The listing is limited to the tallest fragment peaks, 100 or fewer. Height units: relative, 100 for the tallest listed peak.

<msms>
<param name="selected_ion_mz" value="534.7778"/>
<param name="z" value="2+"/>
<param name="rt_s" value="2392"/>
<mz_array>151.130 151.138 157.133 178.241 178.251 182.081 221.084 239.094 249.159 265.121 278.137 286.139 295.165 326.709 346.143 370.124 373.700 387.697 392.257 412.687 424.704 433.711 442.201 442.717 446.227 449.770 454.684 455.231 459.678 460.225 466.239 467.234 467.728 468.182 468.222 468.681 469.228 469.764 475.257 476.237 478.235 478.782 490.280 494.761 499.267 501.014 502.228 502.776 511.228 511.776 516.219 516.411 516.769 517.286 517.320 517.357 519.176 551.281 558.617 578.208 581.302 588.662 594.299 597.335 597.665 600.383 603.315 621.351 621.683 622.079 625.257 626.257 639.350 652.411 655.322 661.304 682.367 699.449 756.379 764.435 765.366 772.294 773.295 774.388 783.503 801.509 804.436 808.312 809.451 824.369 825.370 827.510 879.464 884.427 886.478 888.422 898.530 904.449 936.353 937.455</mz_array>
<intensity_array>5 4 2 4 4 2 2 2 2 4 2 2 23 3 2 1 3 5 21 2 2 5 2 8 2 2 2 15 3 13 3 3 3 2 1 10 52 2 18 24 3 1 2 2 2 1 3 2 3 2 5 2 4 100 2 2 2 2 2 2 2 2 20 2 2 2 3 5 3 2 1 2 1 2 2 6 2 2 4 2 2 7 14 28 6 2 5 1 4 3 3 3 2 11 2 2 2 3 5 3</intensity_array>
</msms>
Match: ALSDHHIYL - 85%
Modifications: none | Chemical formula: C49H73N13O14 | Share of listed intensity explained: 28%
Annotated peaks:
295.17	y2
682.37	y5
884.43	y7
442.72	y7^2+
661.30	b6
774.39	b7
387.70	b7^2+
937.46	b8
469.23	b8^2+
433.71	y7-H2O^2+
756.38	b7-H2O
460.23	b8-H2O^2+
157.13	a2

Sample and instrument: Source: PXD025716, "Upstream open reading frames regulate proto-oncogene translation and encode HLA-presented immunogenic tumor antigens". The material is from Homo sapiens. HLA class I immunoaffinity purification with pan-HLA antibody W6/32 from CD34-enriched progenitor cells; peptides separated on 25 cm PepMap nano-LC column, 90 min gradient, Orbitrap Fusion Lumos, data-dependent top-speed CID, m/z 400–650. Sample details: material: CD34-enriched hematopoietic progenitor cells from mobilized blood; clinical group: benign (no hematological malignancy); extract: HLA class I peptides (W6/32 immunoaffinity); method: nano-LC-MS/MS, Orbitrap Fusion Lumos, CID, positive. Keep in mind that nobody digested this sample with a protease before measuring it. Which fragmentation method? CID.